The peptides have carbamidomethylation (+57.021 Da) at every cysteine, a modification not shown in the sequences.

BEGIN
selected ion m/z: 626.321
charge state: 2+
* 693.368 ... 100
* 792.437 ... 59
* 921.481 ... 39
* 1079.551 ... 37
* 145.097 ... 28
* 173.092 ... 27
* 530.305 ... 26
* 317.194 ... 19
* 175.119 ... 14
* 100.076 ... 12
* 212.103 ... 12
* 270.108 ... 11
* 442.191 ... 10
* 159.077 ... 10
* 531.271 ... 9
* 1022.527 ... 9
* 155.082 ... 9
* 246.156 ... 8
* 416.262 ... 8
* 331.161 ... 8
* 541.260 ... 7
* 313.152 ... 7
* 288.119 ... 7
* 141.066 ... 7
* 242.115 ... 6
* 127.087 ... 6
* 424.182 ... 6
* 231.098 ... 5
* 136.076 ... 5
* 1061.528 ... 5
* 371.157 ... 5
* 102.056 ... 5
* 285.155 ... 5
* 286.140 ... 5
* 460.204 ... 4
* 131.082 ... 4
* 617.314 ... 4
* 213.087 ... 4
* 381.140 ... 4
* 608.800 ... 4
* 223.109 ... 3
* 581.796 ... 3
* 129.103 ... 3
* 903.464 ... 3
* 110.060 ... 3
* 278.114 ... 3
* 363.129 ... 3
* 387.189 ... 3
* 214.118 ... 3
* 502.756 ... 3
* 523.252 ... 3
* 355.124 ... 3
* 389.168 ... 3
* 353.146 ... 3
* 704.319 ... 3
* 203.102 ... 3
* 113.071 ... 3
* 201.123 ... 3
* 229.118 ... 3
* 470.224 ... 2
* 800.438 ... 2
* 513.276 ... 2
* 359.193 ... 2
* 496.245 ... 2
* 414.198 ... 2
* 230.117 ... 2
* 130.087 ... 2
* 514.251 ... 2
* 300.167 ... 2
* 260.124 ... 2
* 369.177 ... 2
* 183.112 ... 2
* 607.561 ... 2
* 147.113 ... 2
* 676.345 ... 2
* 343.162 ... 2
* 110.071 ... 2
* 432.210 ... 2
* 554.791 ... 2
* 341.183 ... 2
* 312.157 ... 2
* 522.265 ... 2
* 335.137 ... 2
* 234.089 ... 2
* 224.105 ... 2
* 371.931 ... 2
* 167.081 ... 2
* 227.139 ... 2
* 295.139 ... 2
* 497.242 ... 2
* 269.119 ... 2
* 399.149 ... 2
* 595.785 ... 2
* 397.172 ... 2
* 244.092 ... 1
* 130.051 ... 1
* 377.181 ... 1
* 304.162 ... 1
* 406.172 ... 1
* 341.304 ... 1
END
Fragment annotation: 175.12 -> y1, 246.16 -> y2, 317.19 -> y3, 416.26 -> y4, 530.31 -> y5, 693.37 -> y6, 792.44 -> y7, 921.48 -> y8, 1022.53 -> y9, 1079.55 -> y10, 173.09 -> b2, 230.12 -> b3, 331.16 -> b4, 460.20 -> b5, 300.17 -> y3-NH3, 513.28 -> y5-NH3, 676.35 -> y6-NH3, 903.46 -> y8-H2O, 531.27 -> y10-H2O²⁺, 581.80 -> y11-H2O²⁺, 155.08 -> b2-H2O, 212.10 -> b3-H2O, 313.15 -> b4-H2O, 442.19 -> b5-H2O, 541.26 -> b6-H2O, 704.32 -> b7-H2O, 145.10 -> a2, 432.21 -> a5, 617.31 -> precursor-H2O²⁺, 131.08 -> int. TG-CO, 141.07 -> int. TG-H2O, 159.08 -> int. TG, 201.12 -> int. EV-CO, 203.10 -> int. TE-CO, 213.09 -> int. TE-H2O, 214.12 -> int. NV, 229.12 -> int. EV, 231.10 -> int. TE, 242.12 -> int. TGT-H2O, 260.12 -> int. TGT, 270.11 -> int. GTE-H2O, 278.11 -> int. YN, 285.16 -> int. NVA, 288.12 -> int. GTE, 377.18 -> int. VYN, 387.19 -> int. GTEV, 389.17 -> int. TGTE, 102.06 -> imm. E, 136.08 -> imm. Y
Proposed peptides:
1) ATGTEVYNVAAR [very high, 99%]
PTMs: none
Molecular formula: C53H86N16O19
Theoretical neutral mass: 1250.6255 Da
Matched intensity: 81%
Protein match: DUF4136 domain-containing protein (C7S16_1664, A0AAW9D2J6)
Neutral mass: 1250.627 Da

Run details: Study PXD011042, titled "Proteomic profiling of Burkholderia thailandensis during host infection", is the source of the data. The study's record names Homo sapiens and Burkholderia thailandensis. The study applies BONCAT labelling (azidonorleucine incorporated through an engineered methionyl-tRNA synthetase, then biotin click chemistry and streptavidin enrichment) to Burkholderia thailandensis. It profiles the bacterial proteome during infection of A549 human lung epithelial cells and compares it with bacterial monoculture in LB. Input lysates and enriched eluates were analysed, with three biological replicates per condition for the quantitative comparison. Experimental condition: extract: total lysate (input); fraction: gel band 9. Peptides were generated by digestion with trypsin. Recorded on Q Exactive.